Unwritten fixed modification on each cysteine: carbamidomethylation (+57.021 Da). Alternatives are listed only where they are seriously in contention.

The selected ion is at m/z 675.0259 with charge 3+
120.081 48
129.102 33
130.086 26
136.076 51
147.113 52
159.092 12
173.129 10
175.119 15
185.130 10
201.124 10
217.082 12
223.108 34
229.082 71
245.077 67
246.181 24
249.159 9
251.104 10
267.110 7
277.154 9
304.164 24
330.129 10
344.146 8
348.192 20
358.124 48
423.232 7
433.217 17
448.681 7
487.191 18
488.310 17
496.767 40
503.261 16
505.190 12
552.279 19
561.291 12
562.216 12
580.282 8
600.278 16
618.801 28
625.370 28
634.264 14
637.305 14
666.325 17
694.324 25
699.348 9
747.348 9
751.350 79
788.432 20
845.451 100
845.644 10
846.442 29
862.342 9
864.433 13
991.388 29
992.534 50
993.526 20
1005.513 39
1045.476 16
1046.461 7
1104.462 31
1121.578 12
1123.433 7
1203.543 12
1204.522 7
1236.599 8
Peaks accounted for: 175.119 [y1], 304.164 [y2], 666.325 [y5], 1005.513 [y8], 503.261 [y8 2+], 185.130 [b2], 348.192 [b3], 136.076 [immonium Y]
Best match: ALYLIATNGTPELQHPER
Certainty: 90%
Modified residues: none | Formula: C90H143N25O28 | Theoretical neutral mass: 2022.0534 Da | Matched intensity: 13% | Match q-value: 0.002 | Precursor neutral mass: 2022.056 Da | Order not fixed by the main ion series: A1-L2, L4-T10, P11-L13, Q14-P16

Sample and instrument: Experimental condition: organism: Turritopsis sp; material: cyst; treatment: mechanical injury. The enzyme used for digestion was trypsin. Note that the data were acquired on LTQ Orbitrap with HCD fragmentation.